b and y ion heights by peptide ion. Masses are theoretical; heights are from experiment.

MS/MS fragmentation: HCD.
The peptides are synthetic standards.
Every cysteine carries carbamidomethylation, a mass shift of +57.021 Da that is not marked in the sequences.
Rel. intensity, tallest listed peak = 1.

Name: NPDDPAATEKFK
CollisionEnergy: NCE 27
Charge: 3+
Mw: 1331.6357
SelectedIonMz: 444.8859
mass: [446.2504,652.3665,609.8037,723.4036,326.6869,397.7240,551.3188,561.2773,362.2054,442.1569,891.4935,503.7638,539.2096,422.2762,294.1812,147.1128,794.4407,610.2467,212.1030,681.2839,1006.5204,211.6417,1121.5474,327.1299,593.7724]
y: [1.000,0.385,0.290,0.289,0.217,0.204,0.188,0.184,0.151,0.147,0.119,0.118,0.111,0.103,0.087,0.079,0.073,0.053,0.048,0.027,0.021,0.017,0.014,0.008,0.004]
ion: ["y8^2+","y5","y11^2+","y6","y5^2+","y7^2+","y4","y10^2+","y6^2+","b4","y8","y9^2+","b5","y3","y2","y1","y7","b6","b2","b7","y9","y3^2+","y10","b3","b11^2+"]

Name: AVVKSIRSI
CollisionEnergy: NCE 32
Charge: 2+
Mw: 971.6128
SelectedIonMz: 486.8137
mass: [575.3511,703.4461,802.5145,171.1128,401.7609,352.2267,488.3191,451.2951,270.1812,375.2350,377.7503,485.3082,901.5829,219.1339,421.2664,398.2762,132.1019]
y: [1.000,0.825,0.653,0.454,0.280,0.251,0.101,0.084,0.052,0.042,0.036,0.032,0.015,0.012,0.011,0.006,0.005]
ion: ["y5","y6","y7","b2","y7^2+","y6^2+","y4","y8^2+","b3","y3","b7^2+","b5","y8","y2","b8^2+","b4","y1"]

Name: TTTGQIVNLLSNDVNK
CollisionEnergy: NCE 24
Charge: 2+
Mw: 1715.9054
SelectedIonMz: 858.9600
mass: [1115.6055,1016.5371,676.3260,789.4101,1228.6896,602.3144,757.9123,902.4942,261.1557,489.2303,1413.7697,928.5098,701.3828,589.2940,1041.5939,475.2511,1514.8173,203.1026,1356.7482,360.2242,147.1128,815.4258,1456.7642,808.4361,707.3884,678.8777,1357.6958,361.1718,1128.6259,1570.8071,1242.6688,304.1503,614.8484]
y: [1.000,0.835,0.711,0.497,0.456,0.287,0.253,0.224,0.221,0.195,0.181,0.177,0.162,0.156,0.122,0.118,0.095,0.092,0.082,0.075,0.068,0.062,0.043,0.039,0.037,0.036,0.033,0.027,0.027,0.019,0.015,0.014,0.004]
ion: ["y10","y9","y6","y7","y11","b6","y14^2+","y8","y2","b5","y13","b9","b7","y5","b10","y4","y14","b2","y12","y3","y1","b8","b14","y15^2+","y13^2+","y12^2+","b13","b4","b11","b15","b12","b3","y11^2+"]

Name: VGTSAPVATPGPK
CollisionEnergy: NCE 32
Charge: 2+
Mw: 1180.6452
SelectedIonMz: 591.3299
mass: [766.4457,398.2398,383.7265,837.4828,924.5149,570.3246,258.1448,499.2875,1082.5841,669.3930,416.2140,157.0972,244.1656,1025.5626,419.2451,301.1870,345.1768,147.1128]
y: [1.000,0.242,0.192,0.128,0.102,0.085,0.053,0.049,0.048,0.041,0.039,0.037,0.020,0.020,0.019,0.012,0.007,0.005]
ion: ["y8","y4","y8^2+","y9","y10","y6","b3","y5","y12","y7","b5","b2","y2","y11","y9^2+","y3","b4","y1"]